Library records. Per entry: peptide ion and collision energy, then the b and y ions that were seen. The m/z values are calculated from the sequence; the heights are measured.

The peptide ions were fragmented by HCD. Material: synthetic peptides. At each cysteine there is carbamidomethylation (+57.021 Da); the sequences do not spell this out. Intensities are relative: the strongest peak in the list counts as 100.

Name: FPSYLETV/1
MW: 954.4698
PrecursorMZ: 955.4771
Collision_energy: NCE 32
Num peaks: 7
118.09 17 y1
219.13 23 y2
245.13 80 b2
332.16 100 b3
495.22 61 b4
608.31 39 b5
737.35 33 b6

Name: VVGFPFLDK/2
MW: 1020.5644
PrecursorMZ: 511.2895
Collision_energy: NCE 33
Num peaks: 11
147.11 4 y1
199.14 31 b2
256.17 14 b3
262.14 9 y2
310.18 2 y5++
375.22 20 y3
522.29 5 y4
619.34 94 y5
766.41 7 y6
823.43 100 y7
922.50 19 y8

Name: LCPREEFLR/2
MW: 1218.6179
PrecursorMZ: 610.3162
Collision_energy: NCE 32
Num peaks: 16
175.12 100 y1
274.12 49 b2
288.20 5 y2
425.23 3 y6++
435.27 33 y3
466.72 4 b7++
473.76 67 y7++
527.28 7 b4
553.77 19 y8++
564.31 19 y4
656.32 10 b5
693.36 21 y5
785.36 38 b6
932.43 36 b7
946.51 10 y7
1045.51 42 b8

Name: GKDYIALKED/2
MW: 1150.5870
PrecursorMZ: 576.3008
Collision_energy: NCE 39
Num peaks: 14
134.04 20 y1
186.12 86 b2
263.09 9 y2
301.15 73 b3
391.18 100 y3
464.21 29 b4
504.27 25 y4
575.30 24 y5
577.30 11 b5
648.34 11 b6
688.39 8 y6
761.42 7 b7
851.45 5 y7
966.48 4 y8

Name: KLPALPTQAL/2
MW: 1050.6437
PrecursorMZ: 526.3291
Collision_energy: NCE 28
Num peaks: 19
132.10 45 y1
203.14 61 y2
242.19 26 b2
310.71 7 b6++
331.20 10 y3
339.24 2 b3
361.23 10 b7++
410.28 10 b4
425.26 11 b8++
432.25 3 y4
460.78 34 b9++
523.36 100 b5
529.30 91 y5
620.41 4 b6
642.38 11 y6
721.46 24 b7
810.47 34 y8
849.52 74 b8
920.56 41 b9

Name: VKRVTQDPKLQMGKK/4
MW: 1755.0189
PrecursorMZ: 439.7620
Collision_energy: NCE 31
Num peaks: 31
147.11 21 y1
228.17 4 b2
275.21 3 y2
292.70 1 b5++
310.52 7 y8+++
332.23 8 y3
352.71 4 y6++
356.73 3 b6++
384.27 3 b3
389.24 3 b10+++
414.24 65 b7++
416.76 7 y7++
462.77 3 b8++
463.27 13 y4
465.28 100 y8++
483.34 2 b4
510.29 6 y13+++
522.80 3 y9++
526.81 4 b9++
537.31 2 b14+++
552.99 20 y14+++
584.39 2 b5
586.83 1 y10++
591.33 6 y5
647.39 2 b11++
704.41 18 y6
712.45 1 b6
741.42 2 b13++
827.47 14 b7
832.51 5 y7
929.56 1 y8

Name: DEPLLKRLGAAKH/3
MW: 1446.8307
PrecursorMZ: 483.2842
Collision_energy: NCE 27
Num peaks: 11
156.08 36 y1
245.08 15 b2
342.13 2 b3
376.73 1 y7++
440.78 4 y8++
455.21 1 b4
483.29 100 b8++
497.32 9 y9++
553.86 6 y10++
602.39 62 y11++
646.89 22 b12++